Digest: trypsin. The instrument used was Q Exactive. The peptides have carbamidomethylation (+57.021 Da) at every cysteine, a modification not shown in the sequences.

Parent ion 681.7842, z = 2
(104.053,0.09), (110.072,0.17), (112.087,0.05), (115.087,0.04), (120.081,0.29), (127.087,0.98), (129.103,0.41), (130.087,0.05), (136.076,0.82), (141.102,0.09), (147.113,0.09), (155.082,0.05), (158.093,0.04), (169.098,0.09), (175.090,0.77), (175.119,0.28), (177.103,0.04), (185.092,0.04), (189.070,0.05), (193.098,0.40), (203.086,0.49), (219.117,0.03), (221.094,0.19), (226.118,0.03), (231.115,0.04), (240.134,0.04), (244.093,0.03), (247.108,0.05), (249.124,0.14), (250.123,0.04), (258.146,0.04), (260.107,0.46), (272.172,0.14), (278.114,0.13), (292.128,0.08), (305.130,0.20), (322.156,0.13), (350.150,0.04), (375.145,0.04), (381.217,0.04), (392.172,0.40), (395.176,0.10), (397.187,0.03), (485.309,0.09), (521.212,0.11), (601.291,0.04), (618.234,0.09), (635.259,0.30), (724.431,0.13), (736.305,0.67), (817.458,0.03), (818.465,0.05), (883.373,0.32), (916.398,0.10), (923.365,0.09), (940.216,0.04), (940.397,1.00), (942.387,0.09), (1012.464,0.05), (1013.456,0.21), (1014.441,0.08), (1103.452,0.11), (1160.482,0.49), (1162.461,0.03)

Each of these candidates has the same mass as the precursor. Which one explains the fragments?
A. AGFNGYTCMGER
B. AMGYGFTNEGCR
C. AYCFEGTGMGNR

Choose B, AMGYGFTNEGCR. For the b and y ions, the match counts are 1 for A, 11 for B and 1 for C.

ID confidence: secure
Explained peaks:
| m/z | ion |
|---|---|
| 104.053 | M immonium |
| 112.087 | R-NH3 immonium |
| 120.081 | F immonium |
| 136.076 | Y immonium |
| 158.093 | y1-NH3 |
| 175.090 | a2 |
| 175.119 | y1 |
| 189.070 | internal-MG |
| 193.098 | internal-GY-CO |
| 203.086 | b2 |
| 221.094 | internal-GY |
| 231.115 | internal-FT-H2O |
| 244.093 | internal-NE |
| 249.124 | internal-FT |
| 260.107 | b3 |
| 278.114 | internal-GYG |
| 375.145 | y3-NH3 |
| 392.172 | y3 |
| 521.212 | y4 |
| 618.234 | y5-NH3 |
| 635.259 | y5 |
| 736.305 | y6 |
| 883.373 | y7 |
| 923.365 | y8-NH3 |
| 940.397 | y8 |
| 1103.452 | y9 |
| 1160.482 | y10 |